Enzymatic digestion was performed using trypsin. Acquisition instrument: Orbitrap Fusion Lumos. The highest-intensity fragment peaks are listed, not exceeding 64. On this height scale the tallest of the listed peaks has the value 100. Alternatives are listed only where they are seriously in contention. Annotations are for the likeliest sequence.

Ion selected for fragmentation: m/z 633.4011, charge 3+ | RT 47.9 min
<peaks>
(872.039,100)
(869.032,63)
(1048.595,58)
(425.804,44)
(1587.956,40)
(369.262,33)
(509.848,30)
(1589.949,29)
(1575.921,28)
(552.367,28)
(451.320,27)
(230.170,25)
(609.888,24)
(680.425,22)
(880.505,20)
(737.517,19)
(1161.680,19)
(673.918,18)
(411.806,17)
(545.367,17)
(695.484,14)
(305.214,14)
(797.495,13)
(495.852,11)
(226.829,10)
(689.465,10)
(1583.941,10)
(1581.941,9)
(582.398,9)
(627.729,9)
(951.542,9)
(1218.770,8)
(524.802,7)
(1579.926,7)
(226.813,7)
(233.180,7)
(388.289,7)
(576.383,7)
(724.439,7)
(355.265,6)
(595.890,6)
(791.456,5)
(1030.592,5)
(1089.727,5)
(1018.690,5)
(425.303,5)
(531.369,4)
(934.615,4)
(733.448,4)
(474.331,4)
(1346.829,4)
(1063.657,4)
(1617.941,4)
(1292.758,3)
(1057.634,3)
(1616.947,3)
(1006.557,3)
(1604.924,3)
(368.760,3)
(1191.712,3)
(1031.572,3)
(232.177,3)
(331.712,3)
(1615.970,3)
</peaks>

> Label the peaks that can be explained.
{"451.320": "y(1)", "552.367": "y(2)", "680.425": "y(3)", "880.505": "y(5)", "951.542": "y(6)", "1048.595": "y(7)", "524.802": "y(7)^2+", "1161.680": "y(8)", "737.517": "b(1)", "369.262": "b(1)^2+", "425.804": "b(2)^2+", "474.331": "b(3)^2+", "1018.690": "b(4)", "509.848": "b(4)^2+", "1089.727": "b(5)", "545.367": "b(5)^2+", "1218.770": "b(6)", "609.888": "b(6)^2+", "1346.829": "b(7)", "673.918": "b(7)^2+", "724.439": "b(8)^2+", "331.712": "y(3)-18^2+", "791.456": "y(4)-18", "1030.592": "y(7)-18", "1031.572": "y(7)-17", "627.729": "parent-17^3+", "305.214": "cleaved tag"}

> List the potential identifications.
(+304.21)-K(+304.21)LPAAEQTK(+304.21), 99%

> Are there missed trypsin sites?
1 (after K1).

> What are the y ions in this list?
y1, y2, y3, y5, y6, y7 and y8.

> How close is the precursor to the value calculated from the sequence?
Referenced to the computed m/z of 633.4012, the error is -0.2 ppm.

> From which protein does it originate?
PLD phosphodiesterase domain-containing protein (Bd3603, Q6MHE6), residues 61 to 69.